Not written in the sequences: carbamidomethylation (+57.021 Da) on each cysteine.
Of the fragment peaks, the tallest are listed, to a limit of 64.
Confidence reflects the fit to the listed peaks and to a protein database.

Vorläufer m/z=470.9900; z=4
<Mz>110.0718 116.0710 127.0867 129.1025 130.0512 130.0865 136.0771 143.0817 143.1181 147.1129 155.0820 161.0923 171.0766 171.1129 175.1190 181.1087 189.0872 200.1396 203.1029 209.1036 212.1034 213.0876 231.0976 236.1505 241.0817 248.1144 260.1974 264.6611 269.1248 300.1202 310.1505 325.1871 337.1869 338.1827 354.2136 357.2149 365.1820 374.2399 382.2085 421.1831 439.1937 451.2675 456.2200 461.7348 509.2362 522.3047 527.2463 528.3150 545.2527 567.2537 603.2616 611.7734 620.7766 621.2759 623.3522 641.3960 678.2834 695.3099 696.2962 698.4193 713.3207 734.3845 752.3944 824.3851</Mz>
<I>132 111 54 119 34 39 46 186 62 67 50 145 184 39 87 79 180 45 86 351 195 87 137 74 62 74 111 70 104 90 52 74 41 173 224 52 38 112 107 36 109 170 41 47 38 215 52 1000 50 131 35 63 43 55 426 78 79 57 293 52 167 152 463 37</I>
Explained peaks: {"147.1129": "y1 +K", "260.1974": "y2 +I", "374.2399": "y3 +N", "236.1505": "y4++ +P", "528.3150": "y5 +G", "264.6611": "y5++", "641.3960": "y6 +L", "698.4193": "y7 +G", "209.1036": "b2 +HA", "310.1505": "b3 +T", "439.1937": "b4 +E", "567.2537": "b5 +Q", "696.2962": "b6 +E", "824.3851": "b7 +K", "620.7766": "b11++", "129.1025": "y1-H2O", "130.0865": "y1-NH3", "357.2149": "y3-NH3", "421.1831": "b4-H2O", "678.2834": "b6-H2O", "611.7734": "b11-H2O++", "181.1087": "a2", "269.1248": "int. GPN", "325.1871": "int. PNI", "382.2085": "int. LGPN", "110.0718": "imm. H", "621.2759": "b11++ M+1"}
Sequence: HATEQEKTEEGLGPNIK
Conf.: 0.99
Modifications: none | Precursor mass error: +1.8 ppm | Protein's organism: Homo sapiens | Residues whose order the peaks leave open: H1-A2, T8-E10

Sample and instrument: Source species: Homo sapiens. The peptides come from proteins digested with trypsin. These are HCD spectra.